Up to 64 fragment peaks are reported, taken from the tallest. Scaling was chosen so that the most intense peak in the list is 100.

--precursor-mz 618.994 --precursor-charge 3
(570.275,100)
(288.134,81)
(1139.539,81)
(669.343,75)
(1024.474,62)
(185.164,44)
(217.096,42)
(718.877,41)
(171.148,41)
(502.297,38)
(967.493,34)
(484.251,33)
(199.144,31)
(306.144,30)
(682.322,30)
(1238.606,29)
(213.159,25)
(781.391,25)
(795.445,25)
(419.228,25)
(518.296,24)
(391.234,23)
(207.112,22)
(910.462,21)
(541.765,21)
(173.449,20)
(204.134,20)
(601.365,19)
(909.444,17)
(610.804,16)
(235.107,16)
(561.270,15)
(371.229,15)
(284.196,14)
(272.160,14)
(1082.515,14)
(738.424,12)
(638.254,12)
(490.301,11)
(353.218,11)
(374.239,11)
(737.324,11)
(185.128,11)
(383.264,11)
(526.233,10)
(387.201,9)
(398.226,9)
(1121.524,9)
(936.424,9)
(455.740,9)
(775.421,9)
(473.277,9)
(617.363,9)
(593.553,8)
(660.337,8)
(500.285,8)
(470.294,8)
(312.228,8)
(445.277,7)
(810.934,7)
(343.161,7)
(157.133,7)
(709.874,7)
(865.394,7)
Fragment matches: {"y2": 204.13, "y4": 374.24, "y5": 445.28, "y6": 502.30, "y7": 601.37, "y8": 738.42, "y9": 795.45, "y9(2+)": 398.23, "y10(2+)": 455.74, "y11": 967.49, "y11(2+)": 484.25, "y12": 1082.52, "y12(2+)": 541.77, "y13": 1139.54, "y13(2+)": 570.28, "y14": 1238.61, "y15(2+)": 669.34, "y16(2+)": 718.88, "y17(2+)": 775.42, "y18(2+)": 810.93, "b2": 235.11, "b3": 306.14, "b4": 419.23, "b5": 518.30, "b6": 617.36, "y13-H2O": 1121.52, "y13-H2O(2+)": 561.27, "y14-H2O(2+)": 610.80, "y15-H2O(2+)": 660.34, "y16-H2O(2+)": 709.87, "b2-H2O": 217.10, "b3-H2O": 288.13, "b5-H2O": 500.29, "a2": 207.11, "a4": 391.23, "a5": 490.30, "internal AL-CO": 157.13, "internal VV-CO": 171.15, "internal AL": 185.13, "internal LV-CO": 185.16, "internal VV": 199.14, "internal LV": 213.16, "internal SAL": 272.16, "internal ALV": 284.20, "internal LVV": 312.23, "internal SALV": 371.23, "internal ALVV": 383.26}
Peptide call: FSALVVVGDGN[+0.9840]GHVGAGLGK - 99%
Modified residues: deamidation on N11
Molecular formula: C82H131N23O26
Theoretical neutral mass: 1853.9636 Da
Bonds covered: 16 of 19
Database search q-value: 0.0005
Neutral mass: 1853.960 Da

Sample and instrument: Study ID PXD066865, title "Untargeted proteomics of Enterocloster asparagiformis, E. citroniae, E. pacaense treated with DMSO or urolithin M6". Protein digestion was performed with trypsin. Instrument of acquisition: Orbitrap Fusion.